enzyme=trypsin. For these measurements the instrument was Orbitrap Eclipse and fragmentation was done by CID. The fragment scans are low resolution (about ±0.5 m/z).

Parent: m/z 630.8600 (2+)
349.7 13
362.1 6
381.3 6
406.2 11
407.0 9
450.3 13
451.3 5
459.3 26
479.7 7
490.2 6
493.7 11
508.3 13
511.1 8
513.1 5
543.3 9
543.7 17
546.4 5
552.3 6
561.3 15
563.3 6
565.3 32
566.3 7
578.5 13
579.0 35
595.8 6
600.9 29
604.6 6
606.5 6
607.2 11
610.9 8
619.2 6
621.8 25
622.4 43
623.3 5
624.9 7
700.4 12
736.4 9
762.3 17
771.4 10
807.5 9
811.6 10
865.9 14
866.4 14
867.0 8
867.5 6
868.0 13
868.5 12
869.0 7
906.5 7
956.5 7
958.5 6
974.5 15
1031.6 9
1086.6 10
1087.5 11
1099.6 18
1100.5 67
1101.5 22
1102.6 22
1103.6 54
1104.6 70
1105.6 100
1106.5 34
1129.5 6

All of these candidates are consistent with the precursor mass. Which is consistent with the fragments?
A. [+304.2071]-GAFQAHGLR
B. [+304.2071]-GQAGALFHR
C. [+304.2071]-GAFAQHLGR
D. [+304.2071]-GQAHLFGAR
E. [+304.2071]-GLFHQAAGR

Answer: D

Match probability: 0.99
Fragment ions:
mz,ion
362.1,b1
450.3,y4
451.3,y4 M+1
490.2,b2
543.3,b3-18
546.4,y5-17
561.3,b3
563.3,y5
621.8,precursor-18^2
700.4,y6
771.4,y7
811.6,b5
958.5,b6
1086.6,b8